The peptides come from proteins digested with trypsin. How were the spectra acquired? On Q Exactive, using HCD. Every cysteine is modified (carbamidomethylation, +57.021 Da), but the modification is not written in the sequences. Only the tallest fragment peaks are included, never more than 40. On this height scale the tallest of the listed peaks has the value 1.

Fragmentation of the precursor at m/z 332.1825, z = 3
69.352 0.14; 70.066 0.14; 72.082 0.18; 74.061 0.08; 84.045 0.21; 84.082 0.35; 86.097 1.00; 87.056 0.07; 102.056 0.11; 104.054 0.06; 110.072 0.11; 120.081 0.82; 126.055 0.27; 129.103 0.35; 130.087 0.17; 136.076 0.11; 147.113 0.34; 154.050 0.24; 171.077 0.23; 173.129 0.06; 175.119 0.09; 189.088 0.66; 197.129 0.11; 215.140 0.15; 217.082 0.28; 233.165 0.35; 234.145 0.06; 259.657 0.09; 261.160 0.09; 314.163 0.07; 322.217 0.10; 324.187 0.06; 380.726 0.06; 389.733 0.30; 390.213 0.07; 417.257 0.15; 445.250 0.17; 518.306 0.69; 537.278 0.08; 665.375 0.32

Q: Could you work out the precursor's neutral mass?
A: 993.526 Da. Working: subtract the proton mass 1.00728 from the m/z, then multiply by 3.

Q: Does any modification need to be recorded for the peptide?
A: No modifications to list.

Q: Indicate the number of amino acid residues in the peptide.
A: Peptide length = 8 residues.

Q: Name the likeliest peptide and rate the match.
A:
1. SELFTNRK (high, 99%)

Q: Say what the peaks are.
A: 74.061 = y1 2+; 84.045 = imm. E-H2O; 84.082 = imm. K-NH3; 86.097 = imm. L/I; 87.056 = imm. N; 102.056 = imm. E; 120.081 = imm. F; 129.103 = y1-H2O; 130.087 = y1-NH3; 147.113 = y1; 189.088 = a2; 217.082 = b2; 233.165 = int LF-CO; 259.657 = y4 2+; 261.160 = int LF; 324.187 = y5-H2O 2+; 380.726 = y6-H2O 2+; 389.733 = y6 2+; 417.257 = y3; 445.250 = y7-H2O 2+; 518.306 = y4; 665.375 = y5

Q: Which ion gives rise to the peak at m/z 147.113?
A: The ion y1 gives the peak at m/z 147.113; it corresponds to the last residue (K), charge 1+.

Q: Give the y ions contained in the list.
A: y1, y3, y4, y5 and y6.